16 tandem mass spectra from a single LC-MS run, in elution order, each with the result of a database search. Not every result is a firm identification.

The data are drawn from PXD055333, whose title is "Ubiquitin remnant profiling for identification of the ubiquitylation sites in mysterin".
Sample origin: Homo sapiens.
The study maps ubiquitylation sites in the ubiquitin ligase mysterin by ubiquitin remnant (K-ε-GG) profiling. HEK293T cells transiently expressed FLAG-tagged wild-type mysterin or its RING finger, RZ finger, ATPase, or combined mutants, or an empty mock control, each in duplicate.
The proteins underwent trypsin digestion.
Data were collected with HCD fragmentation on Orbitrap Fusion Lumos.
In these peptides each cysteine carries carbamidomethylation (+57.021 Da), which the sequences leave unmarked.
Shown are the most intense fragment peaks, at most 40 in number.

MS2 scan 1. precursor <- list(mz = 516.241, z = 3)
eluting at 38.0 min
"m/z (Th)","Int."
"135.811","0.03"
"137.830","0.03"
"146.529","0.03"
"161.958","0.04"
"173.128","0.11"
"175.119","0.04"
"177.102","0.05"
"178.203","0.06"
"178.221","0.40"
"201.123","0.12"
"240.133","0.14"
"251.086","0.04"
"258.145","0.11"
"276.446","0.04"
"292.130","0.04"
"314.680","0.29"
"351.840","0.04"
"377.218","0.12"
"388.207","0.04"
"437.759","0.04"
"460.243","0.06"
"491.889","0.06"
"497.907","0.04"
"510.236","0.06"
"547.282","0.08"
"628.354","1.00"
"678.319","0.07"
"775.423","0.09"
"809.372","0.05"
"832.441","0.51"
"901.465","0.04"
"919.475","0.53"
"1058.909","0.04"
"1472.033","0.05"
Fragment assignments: {"175.119": "y1 +R", "460.243": "y4 +AVD", "547.282": "y5 +S", "678.319": "y6 +M", "809.372": "y7 +M", "510.236": "p-18^3"}
Proposed peptide: QEK(+114.04)THMMSAVDR [0.90]
Formula: C61H103N21O22S2 | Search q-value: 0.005 | From protein: Receptor-type tyrosine-protein phosphatase U (PTPRU, Q92729) | Taxon: Homo sapiens

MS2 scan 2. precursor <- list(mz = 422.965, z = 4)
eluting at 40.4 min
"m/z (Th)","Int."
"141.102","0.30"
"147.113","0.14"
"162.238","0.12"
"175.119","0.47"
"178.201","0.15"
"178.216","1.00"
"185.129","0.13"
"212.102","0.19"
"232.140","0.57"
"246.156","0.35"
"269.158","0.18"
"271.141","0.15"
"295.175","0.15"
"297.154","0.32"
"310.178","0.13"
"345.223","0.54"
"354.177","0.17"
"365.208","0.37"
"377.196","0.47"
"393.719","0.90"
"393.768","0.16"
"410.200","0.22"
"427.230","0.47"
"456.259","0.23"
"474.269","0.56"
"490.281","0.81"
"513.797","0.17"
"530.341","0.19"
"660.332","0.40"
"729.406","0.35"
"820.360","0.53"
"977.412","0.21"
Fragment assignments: {"175.119": "y1 +R", "232.140": "y2 +G", "345.223": "y3 +L", "474.269": "y4 +E", "660.332": "y6 +GE", "820.360": "y7 +C", "427.230": "b4", "456.259": "y4-18", "295.175": "b3-18", "410.200": "b4-17"}
Proposed peptide: KSPNLSK(+114.04)CGEELGR [0.85]; K(+114.04)SPNLSKCGEELGR [0.15]
Formula: C68H117N23O25S | From protein: 26S proteasome non-ATPase regulatory subunit 8 (PSMD8, P48556) | Taxon: Homo sapiens

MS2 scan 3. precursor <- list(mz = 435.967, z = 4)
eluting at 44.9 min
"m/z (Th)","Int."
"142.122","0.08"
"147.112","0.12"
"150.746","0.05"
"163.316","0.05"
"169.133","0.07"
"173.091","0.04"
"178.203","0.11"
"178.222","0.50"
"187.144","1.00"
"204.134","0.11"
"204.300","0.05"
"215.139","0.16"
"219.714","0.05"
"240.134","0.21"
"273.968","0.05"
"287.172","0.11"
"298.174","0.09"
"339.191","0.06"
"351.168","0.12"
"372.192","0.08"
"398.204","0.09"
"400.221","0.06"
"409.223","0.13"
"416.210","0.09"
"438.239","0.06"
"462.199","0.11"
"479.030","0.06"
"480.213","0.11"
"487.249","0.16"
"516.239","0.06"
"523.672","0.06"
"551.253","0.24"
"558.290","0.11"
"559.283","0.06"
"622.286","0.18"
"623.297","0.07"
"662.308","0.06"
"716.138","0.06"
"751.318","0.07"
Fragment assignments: {"147.112": "y1 +K", "204.134": "y2 +G", "351.168": "y3 +M(+15.99)", "480.213": "y4 +E", "551.253": "y5 +A", "622.286": "y6 +A", "751.318": "y7 +E", "215.139": "b2 +TI", "287.172": "y3-64", "416.210": "y4-64", "462.199": "y4-18", "558.290": "y6-64", "487.249": "b7-17^2", "187.144": "a2"}
Proposed peptide: TIEKFEK(+114.04)EAAEM(+15.99)GK [0.60]; TIEK(+114.04)FEKEAAEM(+15.99)GK [0.35]

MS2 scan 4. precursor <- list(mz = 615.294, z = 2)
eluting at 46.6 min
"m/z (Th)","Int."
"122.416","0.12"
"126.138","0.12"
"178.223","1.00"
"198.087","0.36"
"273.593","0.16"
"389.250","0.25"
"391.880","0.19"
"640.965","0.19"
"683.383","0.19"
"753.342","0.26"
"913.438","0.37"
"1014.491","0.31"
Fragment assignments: {"389.250": "y2 +K(+114.04)K", "683.383": "y4 +FF", "913.438": "y6 +DD", "1014.491": "y7 +T", "198.087": "b3-18"}
Proposed peptide: GSATDDFFK(+114.04)K [0.60]; GSATDDFFKK(+114.04) [0.25]
From protein: Epidermal growth factor receptor substrate 15-like 1 (EPS15L1, Q9UBC2) | Taxon: Homo sapiens

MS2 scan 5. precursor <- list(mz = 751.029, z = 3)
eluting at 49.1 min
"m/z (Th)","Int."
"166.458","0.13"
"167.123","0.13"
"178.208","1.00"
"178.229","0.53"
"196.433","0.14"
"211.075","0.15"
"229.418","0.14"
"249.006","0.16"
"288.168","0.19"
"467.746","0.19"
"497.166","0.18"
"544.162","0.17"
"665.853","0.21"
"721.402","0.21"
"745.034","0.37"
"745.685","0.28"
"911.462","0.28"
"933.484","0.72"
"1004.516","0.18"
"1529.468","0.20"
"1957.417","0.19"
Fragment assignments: {"721.402": "y6", "933.484": "y8 +PD", "911.462": "y15^2", "1004.516": "y17^2 +GE", "745.034": "p-18^3"}
Proposed peptide: QDGESYKNPGK(+114.04)PDGVNYIR [0.45]; QDGESYK(+114.04)NPGKPDGVNYIR [0.15]

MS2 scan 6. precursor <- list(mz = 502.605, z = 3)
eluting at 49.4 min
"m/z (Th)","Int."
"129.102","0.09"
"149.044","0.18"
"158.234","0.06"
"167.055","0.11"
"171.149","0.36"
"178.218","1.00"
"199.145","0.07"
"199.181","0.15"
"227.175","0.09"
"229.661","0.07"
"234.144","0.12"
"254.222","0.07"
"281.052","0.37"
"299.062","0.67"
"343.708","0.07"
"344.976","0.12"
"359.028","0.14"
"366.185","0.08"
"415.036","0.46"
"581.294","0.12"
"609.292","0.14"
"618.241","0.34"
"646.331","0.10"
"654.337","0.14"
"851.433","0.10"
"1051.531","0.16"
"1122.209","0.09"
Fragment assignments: {"234.144": "y2 +SK", "609.292": "y5 +EM(+15.99)V", "851.433": "y6 +K(+114.04)", "1051.531": "y8 +SL", "654.337": "y11^2 +GAQ", "199.145": "b2 +VV", "129.102": "y1-18", "581.294": "y9-18^2", "171.149": "a2"}
Proposed peptide: VVGAQSLK(+114.04)EM(+15.99)VSK [0.90]
Formula: C63H112N18O22S | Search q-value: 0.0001 | From protein: 6-phosphogluconate dehydrogenase, decarboxylating (PGD, P52209) | Taxon: Homo sapiens

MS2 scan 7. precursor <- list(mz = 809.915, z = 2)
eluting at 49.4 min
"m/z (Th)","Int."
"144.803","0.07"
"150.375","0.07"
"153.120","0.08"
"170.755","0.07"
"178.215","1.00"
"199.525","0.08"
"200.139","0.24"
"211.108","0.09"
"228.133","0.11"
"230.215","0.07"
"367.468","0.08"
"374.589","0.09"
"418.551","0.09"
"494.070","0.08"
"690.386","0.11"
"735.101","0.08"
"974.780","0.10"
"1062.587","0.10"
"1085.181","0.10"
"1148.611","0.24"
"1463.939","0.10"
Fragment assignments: {"690.386": "y5", "1148.611": "y10", "228.133": "b2 +NL", "211.108": "b2-17", "200.139": "a2"}
Proposed peptide: NLDQSGTNVAK(+114.04)VMK [0.55]

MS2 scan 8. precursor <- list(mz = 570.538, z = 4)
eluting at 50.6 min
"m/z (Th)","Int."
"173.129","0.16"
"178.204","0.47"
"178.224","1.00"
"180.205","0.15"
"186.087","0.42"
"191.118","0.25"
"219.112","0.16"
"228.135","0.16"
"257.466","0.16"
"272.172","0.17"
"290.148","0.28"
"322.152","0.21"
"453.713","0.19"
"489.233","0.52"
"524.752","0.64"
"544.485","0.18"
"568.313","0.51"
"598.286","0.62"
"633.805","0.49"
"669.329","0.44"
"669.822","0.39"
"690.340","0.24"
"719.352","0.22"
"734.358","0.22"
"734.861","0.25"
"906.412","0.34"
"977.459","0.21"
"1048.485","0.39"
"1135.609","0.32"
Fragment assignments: {"272.172": "y2 +PR", "690.340": "y6", "906.412": "y8 +SE", "453.713": "y8^2", "977.459": "y9 +A", "489.233": "y9^2", "1048.485": "y10 +A", "524.752": "y10^2", "598.286": "y11^2 +F", "633.805": "y12^2 +A", "669.329": "y13^2 +A", "186.087": "b2 +AN", "191.118": "internal-AF-28", "219.112": "internal-AF", "290.148": "internal-AAF", "322.152": "internal-SHP"}
Proposed peptide: ANATAK(+114.04)ATVAAFAASEGHSHPR [0.90]
Formula: C96H151N33O32 | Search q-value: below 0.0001 | From protein: Protein lin-7 homolog C (LIN7C, Q9NUP9) | Taxon: Homo sapiens

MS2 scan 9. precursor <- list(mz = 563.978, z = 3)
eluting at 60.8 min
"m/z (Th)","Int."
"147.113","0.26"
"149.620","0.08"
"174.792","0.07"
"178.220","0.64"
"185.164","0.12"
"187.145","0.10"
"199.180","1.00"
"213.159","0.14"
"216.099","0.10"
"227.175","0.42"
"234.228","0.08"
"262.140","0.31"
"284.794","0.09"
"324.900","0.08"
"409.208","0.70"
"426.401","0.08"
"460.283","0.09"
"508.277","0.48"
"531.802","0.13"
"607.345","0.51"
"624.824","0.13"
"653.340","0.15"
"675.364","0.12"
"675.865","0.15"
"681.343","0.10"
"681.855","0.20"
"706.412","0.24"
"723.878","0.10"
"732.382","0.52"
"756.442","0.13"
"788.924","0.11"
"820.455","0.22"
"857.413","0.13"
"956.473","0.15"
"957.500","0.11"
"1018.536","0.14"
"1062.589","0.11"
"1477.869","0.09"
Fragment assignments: {"147.113": "y1 +K", "262.140": "y2 +D", "409.208": "y3 +F", "508.277": "y4 +V", "607.345": "y5 +V", "706.412": "y6 +V", "820.455": "y7 +N", "1062.589": "y8 +K(+114.04)", "531.802": "y8^2", "653.340": "y11^2 +GAD", "681.855": "y12^2 +G", "732.382": "y13^2 +T", "788.924": "y14^2 +L", "227.175": "b2 +IL", "199.180": "a2", "216.099": "internal-TGG"}
Proposed peptide: ILTGGADK(+114.04)NVVVFDK [0.99]
Formula: C75H124N20O24 | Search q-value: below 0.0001 | From protein: Pre-mRNA-processing factor 19 (PRPF19, Q9UMS4) | Taxon: Homo sapiens

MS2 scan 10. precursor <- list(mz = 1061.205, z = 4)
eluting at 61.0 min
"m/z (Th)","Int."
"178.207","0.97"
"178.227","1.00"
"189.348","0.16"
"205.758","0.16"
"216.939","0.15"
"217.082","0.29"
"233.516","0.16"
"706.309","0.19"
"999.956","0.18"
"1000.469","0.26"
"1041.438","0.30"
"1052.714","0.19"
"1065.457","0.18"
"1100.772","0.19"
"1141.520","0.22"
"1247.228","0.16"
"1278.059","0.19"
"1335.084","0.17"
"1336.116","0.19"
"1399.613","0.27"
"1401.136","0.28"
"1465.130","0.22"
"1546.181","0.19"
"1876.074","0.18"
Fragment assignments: {"1041.438": "y8", "706.309": "y11^2 +CPL", "999.956": "y15^2", "1278.059": "y21^2", "1335.084": "y22^2 +N", "1399.613": "y23^2 +E", "217.082": "b2 +SE"}
Proposed peptide: SETSTSDNTETYQENTSSSGHPTFK(+114.04)CPLCQESNFTR [0.60]

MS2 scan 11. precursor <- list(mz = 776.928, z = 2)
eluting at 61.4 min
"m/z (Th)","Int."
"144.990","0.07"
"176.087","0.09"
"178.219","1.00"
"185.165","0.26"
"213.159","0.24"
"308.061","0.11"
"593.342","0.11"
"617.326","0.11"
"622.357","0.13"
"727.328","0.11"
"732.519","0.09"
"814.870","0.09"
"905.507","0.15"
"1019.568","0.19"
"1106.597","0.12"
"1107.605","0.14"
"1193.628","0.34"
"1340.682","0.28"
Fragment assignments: {"593.342": "y4", "905.507": "y8", "1019.568": "y9 +N", "1106.597": "y10 +S", "1193.628": "y11 +S", "1340.682": "y12 +F", "213.159": "b2 +VL", "185.165": "a2", "1107.605": "y10 13C"}
Proposed peptide: VLFSSNGGVVK(+114.04)GFK [0.80]; VLFSSNGGVVKGFK(+114.04) [0.10]
From protein: Polypyrimidine tract-binding protein 1 (PTBP1, P26599) | Taxon: Homo sapiens

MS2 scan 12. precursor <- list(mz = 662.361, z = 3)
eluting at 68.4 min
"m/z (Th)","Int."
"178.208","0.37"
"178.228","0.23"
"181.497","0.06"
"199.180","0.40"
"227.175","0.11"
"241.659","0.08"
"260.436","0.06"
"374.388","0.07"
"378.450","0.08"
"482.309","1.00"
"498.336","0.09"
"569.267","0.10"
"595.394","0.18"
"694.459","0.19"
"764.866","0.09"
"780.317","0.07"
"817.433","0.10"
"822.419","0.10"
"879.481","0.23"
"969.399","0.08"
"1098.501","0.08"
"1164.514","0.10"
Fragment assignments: {"482.309": "y4", "241.659": "y4^2", "595.394": "y5 +I", "694.459": "y6 +V", "227.175": "b2 +LI", "199.180": "a2"}
Proposed peptide: LILCCNSTSK(+114.04)VIPPIR [0.90]
Formula: C85H149N25O25S2 | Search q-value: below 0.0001 | From protein: Replication factor C subunit 3 (RFC3, P40938) | Taxon: Homo sapiens

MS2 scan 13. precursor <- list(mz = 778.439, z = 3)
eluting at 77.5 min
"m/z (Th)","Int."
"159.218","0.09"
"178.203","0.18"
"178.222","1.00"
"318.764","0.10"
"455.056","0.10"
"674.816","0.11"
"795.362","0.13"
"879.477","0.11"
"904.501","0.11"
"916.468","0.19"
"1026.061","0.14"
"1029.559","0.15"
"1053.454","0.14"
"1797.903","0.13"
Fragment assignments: {"916.468": "y8", "1029.559": "y9 +L", "904.501": "y16^2"}
Proposed peptide: VAIK(+114.04)ANIVHLMLSSPEQIQK [0.60]

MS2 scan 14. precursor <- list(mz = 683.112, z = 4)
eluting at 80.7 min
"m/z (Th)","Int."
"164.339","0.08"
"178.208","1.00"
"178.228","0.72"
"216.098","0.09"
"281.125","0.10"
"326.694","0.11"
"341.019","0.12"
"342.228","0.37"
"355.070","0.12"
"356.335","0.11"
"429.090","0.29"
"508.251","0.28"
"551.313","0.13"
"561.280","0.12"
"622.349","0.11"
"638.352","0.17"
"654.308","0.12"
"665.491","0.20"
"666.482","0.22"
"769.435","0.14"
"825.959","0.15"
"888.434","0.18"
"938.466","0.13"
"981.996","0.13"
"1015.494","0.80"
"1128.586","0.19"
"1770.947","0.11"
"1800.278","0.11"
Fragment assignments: {"561.280": "y4", "1015.494": "y7 +PK(+114.04)D", "508.251": "y7^2", "1128.586": "y8 +L", "888.434": "y14^2", "638.352": "b7-17"}
Proposed peptide: GLINTGVLSVGADQYLLPK(+114.04)DYHNK [0.60]

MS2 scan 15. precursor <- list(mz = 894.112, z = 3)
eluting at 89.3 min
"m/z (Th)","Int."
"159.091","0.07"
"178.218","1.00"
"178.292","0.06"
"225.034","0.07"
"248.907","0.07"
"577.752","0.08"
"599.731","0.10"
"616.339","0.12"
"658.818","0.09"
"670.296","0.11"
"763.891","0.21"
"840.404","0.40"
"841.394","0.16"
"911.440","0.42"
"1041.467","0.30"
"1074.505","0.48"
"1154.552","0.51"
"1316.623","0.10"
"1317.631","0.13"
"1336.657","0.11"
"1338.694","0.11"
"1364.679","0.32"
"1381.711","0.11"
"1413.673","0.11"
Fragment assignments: {"670.296": "y5", "840.404": "y7 +GL", "911.440": "y8 +A", "1074.505": "y9 +Y", "1316.623": "y10 +K(+114.04)", "658.818": "y10^2", "763.891": "y12^2 +PI", "1041.467": "b8", "1154.552": "b9 +L", "1364.679": "b11 +PI", "159.091": "immonium W", "1317.631": "y10 13C"}
Proposed peptide: DEWLRPEDLPIK(+114.04)YAGLSTCFR [0.90]
Formula: C120H182N32O36S | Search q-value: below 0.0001 | From protein: Serine--tRNA ligase, cytoplasmic (SARS1, P49591) | Taxon: Homo sapiens

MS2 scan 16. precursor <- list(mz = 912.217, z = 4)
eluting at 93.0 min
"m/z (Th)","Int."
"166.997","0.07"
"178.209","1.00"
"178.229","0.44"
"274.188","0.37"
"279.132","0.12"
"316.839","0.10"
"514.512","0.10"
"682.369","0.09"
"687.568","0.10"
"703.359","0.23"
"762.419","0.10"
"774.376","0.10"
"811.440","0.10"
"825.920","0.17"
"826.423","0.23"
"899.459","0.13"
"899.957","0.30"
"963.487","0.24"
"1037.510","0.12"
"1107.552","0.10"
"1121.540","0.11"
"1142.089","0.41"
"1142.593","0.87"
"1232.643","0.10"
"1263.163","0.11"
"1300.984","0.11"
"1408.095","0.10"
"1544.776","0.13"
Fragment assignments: {"274.188": "y2 +VR", "825.920": "y14^2", "899.459": "y15^2 +F", "963.487": "y16^2 +Q", "1142.089": "y19^2 +PLF", "1121.540": "b10", "826.423": "y14^2 13C", "1142.593": "y19^2 13C"}
Proposed peptide: LSQYLDSSQVK(+114.04)PLFQFFVPDALNDRHPDVR [0.60]